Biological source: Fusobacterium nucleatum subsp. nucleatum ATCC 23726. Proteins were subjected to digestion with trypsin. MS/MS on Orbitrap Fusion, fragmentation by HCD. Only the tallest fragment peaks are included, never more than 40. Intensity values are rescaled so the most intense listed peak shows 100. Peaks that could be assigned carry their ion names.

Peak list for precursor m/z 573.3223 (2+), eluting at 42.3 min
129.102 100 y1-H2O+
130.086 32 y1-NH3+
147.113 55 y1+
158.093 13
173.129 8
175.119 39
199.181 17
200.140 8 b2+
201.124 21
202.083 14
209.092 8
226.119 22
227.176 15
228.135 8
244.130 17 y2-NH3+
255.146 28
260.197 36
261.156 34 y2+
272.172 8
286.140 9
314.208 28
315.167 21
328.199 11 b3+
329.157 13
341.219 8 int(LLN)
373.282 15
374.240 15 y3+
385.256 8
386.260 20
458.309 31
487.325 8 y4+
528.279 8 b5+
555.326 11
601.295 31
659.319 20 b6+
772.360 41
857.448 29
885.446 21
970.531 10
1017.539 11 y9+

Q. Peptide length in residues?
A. Length: 10 residues.

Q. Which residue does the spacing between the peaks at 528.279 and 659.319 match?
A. A residue mass of 131.040, that of methionine (M), matches the observed gap of 131.040.

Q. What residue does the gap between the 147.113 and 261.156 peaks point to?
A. Gap of 114.043 observed, consistent with residue mass 114.043 for asparagine (N).

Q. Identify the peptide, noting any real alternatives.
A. KAQEAMLLNK 0.99

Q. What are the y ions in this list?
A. y1, y2, y3, y4 and y9.

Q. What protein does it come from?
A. peptidylprolyl isomerase (HMPREF0397_0661, D5RBS6), residues 41 to 50.